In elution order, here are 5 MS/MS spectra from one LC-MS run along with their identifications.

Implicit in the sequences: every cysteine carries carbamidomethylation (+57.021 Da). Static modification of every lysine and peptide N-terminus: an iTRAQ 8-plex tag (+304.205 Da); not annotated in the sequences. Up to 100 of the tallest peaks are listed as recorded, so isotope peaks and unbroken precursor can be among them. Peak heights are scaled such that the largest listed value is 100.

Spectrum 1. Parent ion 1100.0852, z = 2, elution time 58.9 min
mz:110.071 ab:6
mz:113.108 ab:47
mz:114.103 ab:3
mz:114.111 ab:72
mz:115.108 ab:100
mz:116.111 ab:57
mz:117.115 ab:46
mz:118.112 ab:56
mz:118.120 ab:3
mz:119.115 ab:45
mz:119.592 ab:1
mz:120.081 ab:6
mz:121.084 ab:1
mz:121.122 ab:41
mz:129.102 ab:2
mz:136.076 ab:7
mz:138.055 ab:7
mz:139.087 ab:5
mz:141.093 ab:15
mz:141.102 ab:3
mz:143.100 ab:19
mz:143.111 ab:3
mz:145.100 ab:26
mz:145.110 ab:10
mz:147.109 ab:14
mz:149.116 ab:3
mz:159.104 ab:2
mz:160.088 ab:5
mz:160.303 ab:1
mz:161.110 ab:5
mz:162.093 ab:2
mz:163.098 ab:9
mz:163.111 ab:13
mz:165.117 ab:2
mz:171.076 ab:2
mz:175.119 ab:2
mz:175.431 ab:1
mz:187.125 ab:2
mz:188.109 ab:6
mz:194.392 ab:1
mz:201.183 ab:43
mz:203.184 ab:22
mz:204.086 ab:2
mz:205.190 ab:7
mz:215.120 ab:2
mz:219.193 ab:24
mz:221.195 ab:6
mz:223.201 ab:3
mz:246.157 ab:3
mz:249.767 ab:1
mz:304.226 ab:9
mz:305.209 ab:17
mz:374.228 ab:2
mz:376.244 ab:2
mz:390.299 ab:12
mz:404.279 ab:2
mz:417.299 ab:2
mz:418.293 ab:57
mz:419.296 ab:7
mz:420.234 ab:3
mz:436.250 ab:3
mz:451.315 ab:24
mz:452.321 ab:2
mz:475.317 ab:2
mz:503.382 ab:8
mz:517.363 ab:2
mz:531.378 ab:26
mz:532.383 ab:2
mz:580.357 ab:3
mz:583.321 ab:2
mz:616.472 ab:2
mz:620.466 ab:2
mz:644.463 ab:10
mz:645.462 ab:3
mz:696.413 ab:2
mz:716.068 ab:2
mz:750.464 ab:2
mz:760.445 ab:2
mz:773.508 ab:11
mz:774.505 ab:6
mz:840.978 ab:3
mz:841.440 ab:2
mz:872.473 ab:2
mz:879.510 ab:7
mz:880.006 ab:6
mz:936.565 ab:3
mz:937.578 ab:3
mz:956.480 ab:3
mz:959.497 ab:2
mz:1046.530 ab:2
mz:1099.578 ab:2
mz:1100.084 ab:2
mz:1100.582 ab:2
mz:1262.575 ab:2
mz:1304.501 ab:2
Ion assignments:
y1	451.315
y2	580.357
y4	872.473
y5	959.497
y6	1046.530
b1	418.293
b2	531.378
b3	644.463
b4	773.508
b5	936.565
a1	390.299
a2	503.382
a3	616.472
p^2	1099.578
imm. Y	136.076
intact tag	305.209
tag reporter	113.108
tag reporter	114.103
tag reporter	114.111
tag reporter	115.108
tag reporter	116.111
tag reporter	117.115
tag reporter	118.112
tag reporter	118.120
tag reporter	119.115
tag reporter	121.122
b1 M+1	419.296
y1 M+1	452.321
b2 M+1	532.383
b3 M+1	645.462
b4 M+1	774.505
p^2 M+1	1100.084
p^2 M+2	1100.582
Ranking:
1. LLLEYTDSSYEEK as its M+1 isotope: secure

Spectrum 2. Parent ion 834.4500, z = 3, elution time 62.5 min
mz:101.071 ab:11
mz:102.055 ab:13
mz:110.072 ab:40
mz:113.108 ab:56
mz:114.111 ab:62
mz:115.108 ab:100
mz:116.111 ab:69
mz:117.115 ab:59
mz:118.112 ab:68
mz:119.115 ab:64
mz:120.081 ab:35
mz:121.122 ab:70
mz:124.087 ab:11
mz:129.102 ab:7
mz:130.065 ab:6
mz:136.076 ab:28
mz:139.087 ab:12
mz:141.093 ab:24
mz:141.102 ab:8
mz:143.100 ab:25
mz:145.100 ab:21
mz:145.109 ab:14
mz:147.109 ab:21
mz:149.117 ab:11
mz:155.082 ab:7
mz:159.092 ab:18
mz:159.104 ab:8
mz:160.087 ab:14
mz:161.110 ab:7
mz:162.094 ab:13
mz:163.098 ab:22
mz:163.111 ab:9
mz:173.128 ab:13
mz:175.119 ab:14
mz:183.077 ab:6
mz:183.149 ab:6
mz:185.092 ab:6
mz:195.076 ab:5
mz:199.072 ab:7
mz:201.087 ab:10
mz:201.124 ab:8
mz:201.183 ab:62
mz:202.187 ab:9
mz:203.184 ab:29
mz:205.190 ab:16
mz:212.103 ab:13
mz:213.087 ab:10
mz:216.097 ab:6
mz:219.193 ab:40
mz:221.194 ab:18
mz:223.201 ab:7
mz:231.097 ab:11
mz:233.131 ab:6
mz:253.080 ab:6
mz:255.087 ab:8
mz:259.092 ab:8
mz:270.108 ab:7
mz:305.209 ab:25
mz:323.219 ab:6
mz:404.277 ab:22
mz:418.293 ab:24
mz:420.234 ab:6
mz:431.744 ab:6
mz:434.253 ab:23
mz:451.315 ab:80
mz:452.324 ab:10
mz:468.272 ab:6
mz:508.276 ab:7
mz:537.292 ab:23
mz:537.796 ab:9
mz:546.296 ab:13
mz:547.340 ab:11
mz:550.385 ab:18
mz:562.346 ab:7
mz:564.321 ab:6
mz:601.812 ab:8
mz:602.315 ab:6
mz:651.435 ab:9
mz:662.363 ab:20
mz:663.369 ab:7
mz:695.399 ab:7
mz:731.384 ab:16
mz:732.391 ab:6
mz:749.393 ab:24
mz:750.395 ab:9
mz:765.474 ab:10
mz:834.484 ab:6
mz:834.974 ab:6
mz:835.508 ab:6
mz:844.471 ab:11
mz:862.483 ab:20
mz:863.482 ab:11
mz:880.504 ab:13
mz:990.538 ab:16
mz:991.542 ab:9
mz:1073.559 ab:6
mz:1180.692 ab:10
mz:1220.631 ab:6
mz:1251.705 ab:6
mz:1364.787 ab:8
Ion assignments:
y1	451.315
y2	550.385
y3	651.435
y4	765.474
y5	880.504
b1	434.253
b2	547.340
b3	662.363
b4	749.393
b5	862.483
b6	990.538
b8	1220.631
y5-H2O^2	431.744
b4-H2O	731.384
b5-H2O	844.471
b7-H2O	1073.559
a5	834.484
imm. Q	101.071
imm. E	102.055
tag reporter	113.108
tag reporter	114.111
tag reporter	115.108
tag reporter	116.111
tag reporter	117.115
tag reporter	118.112
tag reporter	119.115
tag reporter	121.122
b3 M+1	663.369
b4-H2O M+1	732.391
b4 M+1	750.395
b5 M+1	863.482
b6 M+1	991.542
Ranking:
1. ELDSLQTEAESLDNTVK as its M+1 isotope: secure

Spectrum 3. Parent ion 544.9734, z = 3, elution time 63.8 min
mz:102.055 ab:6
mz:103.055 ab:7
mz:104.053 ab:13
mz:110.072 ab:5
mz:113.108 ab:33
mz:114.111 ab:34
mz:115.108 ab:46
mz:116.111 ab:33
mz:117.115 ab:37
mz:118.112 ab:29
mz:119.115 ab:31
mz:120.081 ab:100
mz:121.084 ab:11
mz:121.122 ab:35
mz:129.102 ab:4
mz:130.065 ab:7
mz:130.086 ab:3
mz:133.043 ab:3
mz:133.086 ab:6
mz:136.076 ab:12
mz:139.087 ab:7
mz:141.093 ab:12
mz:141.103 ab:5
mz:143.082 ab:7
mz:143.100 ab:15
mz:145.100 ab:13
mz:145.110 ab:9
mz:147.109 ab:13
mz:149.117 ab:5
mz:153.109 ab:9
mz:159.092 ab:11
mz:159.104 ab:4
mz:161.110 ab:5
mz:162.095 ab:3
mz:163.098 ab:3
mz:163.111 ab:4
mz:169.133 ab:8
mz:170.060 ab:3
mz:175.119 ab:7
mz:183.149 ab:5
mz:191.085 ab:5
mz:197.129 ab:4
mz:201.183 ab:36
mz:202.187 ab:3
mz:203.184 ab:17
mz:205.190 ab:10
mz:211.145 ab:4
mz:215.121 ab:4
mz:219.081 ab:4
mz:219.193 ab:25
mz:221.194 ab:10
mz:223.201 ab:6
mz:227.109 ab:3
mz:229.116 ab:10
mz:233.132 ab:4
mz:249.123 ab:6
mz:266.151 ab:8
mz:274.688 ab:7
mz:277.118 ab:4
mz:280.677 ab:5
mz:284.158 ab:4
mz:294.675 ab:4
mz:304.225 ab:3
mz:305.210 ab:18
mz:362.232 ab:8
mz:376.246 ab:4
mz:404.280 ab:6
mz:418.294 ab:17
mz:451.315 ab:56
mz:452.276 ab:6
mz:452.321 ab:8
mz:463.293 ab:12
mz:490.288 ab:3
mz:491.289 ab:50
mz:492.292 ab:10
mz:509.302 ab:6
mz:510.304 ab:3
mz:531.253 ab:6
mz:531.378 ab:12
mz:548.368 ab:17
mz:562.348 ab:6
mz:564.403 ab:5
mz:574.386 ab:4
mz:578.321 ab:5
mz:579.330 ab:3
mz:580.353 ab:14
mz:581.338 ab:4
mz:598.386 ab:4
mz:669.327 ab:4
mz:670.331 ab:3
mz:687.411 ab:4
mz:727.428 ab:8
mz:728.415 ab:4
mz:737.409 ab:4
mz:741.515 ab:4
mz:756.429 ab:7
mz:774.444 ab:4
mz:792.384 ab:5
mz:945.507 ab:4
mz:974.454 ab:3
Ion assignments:
y1	451.315
y2	580.353
y3	727.428
y5	945.507
b1	491.289
b3	687.411
b4	774.444
y2-H2O	562.348
b4-H2O	756.429
a1	463.293
int(PVS-H2O)	266.151
int(PVS)	284.158
imm. E	102.055
imm. M	104.053
imm. W	159.092
intact tag	305.210
tag reporter	113.108
tag reporter	114.111
tag reporter	115.108
tag reporter	116.111
tag reporter	117.115
tag reporter	118.112
tag reporter	119.115
tag reporter	121.122
y1 M+1	452.321
b1 M+1	492.292
Ranking:
1. WPVSMFEK as its M+1 isotope: secure

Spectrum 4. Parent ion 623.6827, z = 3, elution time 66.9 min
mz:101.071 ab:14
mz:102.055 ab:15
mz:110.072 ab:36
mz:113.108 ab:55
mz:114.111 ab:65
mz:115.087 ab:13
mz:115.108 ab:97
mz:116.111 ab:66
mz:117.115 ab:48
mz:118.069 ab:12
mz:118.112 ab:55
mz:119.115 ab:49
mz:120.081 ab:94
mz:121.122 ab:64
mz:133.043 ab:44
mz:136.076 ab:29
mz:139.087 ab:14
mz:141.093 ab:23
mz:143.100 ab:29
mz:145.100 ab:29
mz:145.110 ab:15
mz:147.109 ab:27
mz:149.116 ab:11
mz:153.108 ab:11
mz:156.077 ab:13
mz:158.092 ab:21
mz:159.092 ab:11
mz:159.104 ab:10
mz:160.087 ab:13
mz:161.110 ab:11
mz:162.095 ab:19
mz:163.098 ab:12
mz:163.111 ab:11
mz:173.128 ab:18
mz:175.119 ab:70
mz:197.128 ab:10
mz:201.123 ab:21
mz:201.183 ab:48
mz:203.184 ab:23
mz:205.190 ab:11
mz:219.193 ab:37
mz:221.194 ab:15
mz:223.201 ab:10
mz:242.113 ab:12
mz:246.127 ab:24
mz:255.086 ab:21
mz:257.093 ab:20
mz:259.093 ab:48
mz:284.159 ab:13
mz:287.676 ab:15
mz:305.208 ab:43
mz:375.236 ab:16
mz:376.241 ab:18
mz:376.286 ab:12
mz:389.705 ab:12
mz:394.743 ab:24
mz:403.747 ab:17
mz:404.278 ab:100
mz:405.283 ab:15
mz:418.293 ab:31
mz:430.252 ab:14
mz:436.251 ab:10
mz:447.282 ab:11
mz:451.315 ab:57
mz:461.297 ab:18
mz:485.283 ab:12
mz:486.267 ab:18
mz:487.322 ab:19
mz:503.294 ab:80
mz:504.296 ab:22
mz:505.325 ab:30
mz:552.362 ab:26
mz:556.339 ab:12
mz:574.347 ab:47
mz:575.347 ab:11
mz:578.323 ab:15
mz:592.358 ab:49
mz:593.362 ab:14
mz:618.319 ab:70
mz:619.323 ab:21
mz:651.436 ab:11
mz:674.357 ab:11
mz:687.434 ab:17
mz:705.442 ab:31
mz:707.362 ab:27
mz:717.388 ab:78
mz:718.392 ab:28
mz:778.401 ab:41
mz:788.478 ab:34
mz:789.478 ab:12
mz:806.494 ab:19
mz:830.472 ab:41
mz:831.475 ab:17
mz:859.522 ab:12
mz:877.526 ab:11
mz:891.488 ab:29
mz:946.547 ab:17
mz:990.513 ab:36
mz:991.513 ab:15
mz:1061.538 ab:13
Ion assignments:
y1	175.119
y3	375.236
y4	503.294
y5	618.319
y6	717.388
y7	830.472
y8	990.513
y9	1061.538
b1	404.278
b2	505.325
b3	592.358
b4	705.442
b5	806.494
b6	877.526
y1-NH3	158.092
y4-H2O	485.283
y4-NH3	486.267
b2-H2O	487.322
b3-H2O	574.347
b4-H2O	687.434
b5-H2O	788.478
b6-H2O	859.522
a1	376.286
imm. Q	101.071
imm. C(cam)	133.043
tag reporter	113.108
tag reporter	114.111
tag reporter	115.108
tag reporter	116.111
tag reporter	117.115
tag reporter	118.112
tag reporter	119.115
tag reporter	121.122
b1 M+1	405.283
y4 M+1	504.296
b3-H2O M+1	575.347
b3 M+1	593.362
y5 M+1	619.323
y6 M+1	718.392
b5-H2O M+1	789.478
y7 M+1	831.475
y8 M+1	991.513
Ranking:
1. VTSLTACLVDQSLR as its M+2 isotope: secure

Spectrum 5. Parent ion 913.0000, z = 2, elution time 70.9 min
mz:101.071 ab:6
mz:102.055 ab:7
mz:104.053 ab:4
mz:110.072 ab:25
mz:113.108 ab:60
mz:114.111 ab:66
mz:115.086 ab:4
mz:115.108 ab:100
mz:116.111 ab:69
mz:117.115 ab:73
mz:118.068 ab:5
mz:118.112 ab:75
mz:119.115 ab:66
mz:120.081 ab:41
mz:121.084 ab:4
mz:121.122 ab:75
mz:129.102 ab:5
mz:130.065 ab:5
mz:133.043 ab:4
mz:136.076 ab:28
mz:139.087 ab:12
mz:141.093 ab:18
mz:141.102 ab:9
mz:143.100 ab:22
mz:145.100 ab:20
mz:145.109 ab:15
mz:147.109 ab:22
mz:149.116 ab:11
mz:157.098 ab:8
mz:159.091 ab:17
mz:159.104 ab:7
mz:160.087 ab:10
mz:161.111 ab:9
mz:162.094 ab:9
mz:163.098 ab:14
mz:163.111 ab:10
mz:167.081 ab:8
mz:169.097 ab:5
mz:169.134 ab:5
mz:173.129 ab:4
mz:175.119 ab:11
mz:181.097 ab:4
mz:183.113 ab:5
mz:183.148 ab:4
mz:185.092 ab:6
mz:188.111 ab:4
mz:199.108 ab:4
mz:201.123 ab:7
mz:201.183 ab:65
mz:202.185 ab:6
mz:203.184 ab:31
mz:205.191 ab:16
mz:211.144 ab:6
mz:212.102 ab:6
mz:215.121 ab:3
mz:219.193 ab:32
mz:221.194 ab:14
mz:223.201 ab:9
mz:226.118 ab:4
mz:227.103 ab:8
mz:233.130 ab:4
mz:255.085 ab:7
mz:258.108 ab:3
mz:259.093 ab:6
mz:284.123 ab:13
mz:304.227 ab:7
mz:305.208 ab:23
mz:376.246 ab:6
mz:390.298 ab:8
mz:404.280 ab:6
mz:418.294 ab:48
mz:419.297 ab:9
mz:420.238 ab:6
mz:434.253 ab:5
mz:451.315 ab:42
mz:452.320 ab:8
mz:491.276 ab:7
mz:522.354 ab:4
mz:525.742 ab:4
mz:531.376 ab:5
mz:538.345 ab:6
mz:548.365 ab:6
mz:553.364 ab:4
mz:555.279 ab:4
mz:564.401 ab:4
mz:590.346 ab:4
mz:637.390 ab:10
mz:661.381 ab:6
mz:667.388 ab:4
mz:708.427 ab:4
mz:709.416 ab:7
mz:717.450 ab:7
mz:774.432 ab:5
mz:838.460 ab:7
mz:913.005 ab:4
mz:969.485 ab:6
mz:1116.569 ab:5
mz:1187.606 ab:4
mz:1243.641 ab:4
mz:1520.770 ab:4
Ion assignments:
y1	451.315
y2	637.390
y3	708.427
y7	1243.641
b1	418.294
b3	709.416
b4	838.460
b5	969.485
b6	1116.569
b7	1187.606
a1	390.298
a2	553.364
imm. Q	101.071
imm. E	102.055
imm. M	104.053
imm. Y	136.076
imm. W	159.091
tag reporter	113.108
tag reporter	114.111
tag reporter	115.108
tag reporter	116.111
tag reporter	117.115
tag reporter	118.112
tag reporter	119.115
tag reporter	121.122
b1 M+1	419.297
y1 M+1	452.320
Ranking:
1. LYQEMFAWK as its M+1 isotope: secure

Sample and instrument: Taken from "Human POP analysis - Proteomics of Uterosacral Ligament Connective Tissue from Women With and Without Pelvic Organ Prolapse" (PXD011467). Taxonomy: Homo sapiens. Experimental condition: material: uterosacral ligament connective tissue. The peptides result from digestion with trypsin. These spectra were measured on Q Exactive.